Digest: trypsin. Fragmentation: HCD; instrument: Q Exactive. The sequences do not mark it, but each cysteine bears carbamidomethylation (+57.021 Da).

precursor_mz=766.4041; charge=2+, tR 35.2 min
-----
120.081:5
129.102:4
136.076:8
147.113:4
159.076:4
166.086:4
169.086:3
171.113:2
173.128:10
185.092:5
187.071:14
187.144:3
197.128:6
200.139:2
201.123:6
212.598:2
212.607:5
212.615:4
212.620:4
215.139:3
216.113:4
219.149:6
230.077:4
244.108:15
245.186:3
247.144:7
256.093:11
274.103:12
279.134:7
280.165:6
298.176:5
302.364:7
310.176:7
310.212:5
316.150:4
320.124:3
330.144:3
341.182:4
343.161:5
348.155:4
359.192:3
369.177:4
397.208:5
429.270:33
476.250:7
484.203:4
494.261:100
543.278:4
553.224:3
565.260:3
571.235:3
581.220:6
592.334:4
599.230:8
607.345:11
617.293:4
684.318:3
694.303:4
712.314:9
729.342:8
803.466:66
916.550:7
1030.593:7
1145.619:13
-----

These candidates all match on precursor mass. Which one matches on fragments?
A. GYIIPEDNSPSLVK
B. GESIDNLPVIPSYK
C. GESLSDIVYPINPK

Answer: B (GESIDNLPVIPSYK). Matches (b and y ions) = 2 for A, 12 for B and 4 for C.

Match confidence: 0.99
What each peak is: 147.113 -> y(1) +K | 310.176 -> y(2) +Y | 397.208 -> y(3) +S | 494.261 -> y(4) +P | 607.345 -> y(5) +I | 803.466 -> y(7) +PV | 916.550 -> y(8) +L | 1030.593 -> y(9) +N | 1145.619 -> y(10) +D | 187.071 -> b(2) +GE | 274.103 -> b(3) +S | 729.342 -> b(7) | 129.102 -> y(1)-H2O | 476.250 -> y(4)-H2O | 256.093 -> b(3)-H2O | 369.177 -> b(4)-H2O | 484.203 -> b(5)-H2O | 599.230 -> b(6)-NH3 | 712.314 -> b(7)-NH3 | 159.076 -> a(2) | 173.128 -> internal-SI-CO | 185.092 -> internal-PS | 197.128 -> internal-PV | 201.123 -> internal-SI | 230.077 -> internal-DN | 280.165 -> internal-IPS-H2O | 298.176 -> internal-IPS | 310.212 -> internal-LPV | 316.150 -> internal-SID | 330.144 -> internal-PSY-H2O | 343.161 -> internal-IDN | 348.155 -> internal-PSY | 136.076 -> imm(Y)